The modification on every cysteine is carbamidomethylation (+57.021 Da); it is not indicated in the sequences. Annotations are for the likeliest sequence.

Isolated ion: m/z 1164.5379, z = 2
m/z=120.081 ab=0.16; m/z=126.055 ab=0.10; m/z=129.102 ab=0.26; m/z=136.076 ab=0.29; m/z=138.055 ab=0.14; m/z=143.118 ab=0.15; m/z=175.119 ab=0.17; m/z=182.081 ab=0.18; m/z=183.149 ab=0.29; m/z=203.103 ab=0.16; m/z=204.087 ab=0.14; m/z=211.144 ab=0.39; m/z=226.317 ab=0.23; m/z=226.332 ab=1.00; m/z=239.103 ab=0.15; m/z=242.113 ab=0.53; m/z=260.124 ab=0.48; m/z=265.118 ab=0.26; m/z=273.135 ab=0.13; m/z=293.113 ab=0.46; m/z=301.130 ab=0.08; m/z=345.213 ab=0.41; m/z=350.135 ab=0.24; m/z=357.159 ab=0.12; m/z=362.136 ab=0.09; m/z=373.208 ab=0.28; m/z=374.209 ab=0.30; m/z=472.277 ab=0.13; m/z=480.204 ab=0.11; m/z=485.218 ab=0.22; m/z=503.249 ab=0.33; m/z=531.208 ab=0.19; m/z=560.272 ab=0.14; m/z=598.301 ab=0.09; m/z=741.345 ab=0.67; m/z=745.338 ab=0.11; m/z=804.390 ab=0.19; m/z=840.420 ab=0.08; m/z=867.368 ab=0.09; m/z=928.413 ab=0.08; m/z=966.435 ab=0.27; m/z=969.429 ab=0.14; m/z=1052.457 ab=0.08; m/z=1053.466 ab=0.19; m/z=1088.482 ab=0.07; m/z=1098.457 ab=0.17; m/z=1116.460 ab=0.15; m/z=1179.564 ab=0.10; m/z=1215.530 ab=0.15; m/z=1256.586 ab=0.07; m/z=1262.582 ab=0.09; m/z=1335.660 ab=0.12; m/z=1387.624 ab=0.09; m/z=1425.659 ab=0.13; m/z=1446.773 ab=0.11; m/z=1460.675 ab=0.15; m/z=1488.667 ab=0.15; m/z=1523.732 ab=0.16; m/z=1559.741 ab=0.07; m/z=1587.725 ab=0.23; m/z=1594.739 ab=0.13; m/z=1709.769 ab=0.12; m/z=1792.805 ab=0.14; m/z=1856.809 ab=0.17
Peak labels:
- 804.390: y7
- 867.368: b8
- 966.435: b9 +V
- 1053.466: b10 +S
- 1460.675: b14-CH4SO
- 120.081: immonium F
Interpretation: KSTGCDFAVSPNLM(ox)PMQQIST
Probability: 0.85
Chemical formula: C97H158N26O34S3
Theoretical neutral mass: 2327.0596 Da
Precursor mass error: +0.7 ppm
Intensity explained: 8%
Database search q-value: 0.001
Taxon: Rattus norvegicus

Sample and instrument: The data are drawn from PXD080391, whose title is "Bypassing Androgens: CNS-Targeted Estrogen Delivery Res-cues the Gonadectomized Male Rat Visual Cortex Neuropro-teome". The sample material stems from Rattus norvegicus. Visual cortex homogenized in 8 M urea, reduced, alkylated, trypsin digested, C18 cleanup; nanoLC on PepMap Neo C18 with Orbitrap Exploris 480, positive mode, DDA (90 min gradient) and DIA (60 min, variable 8 m/z windows). Protein digestion was performed with trypsin. Data were collected on Orbitrap Exploris 480.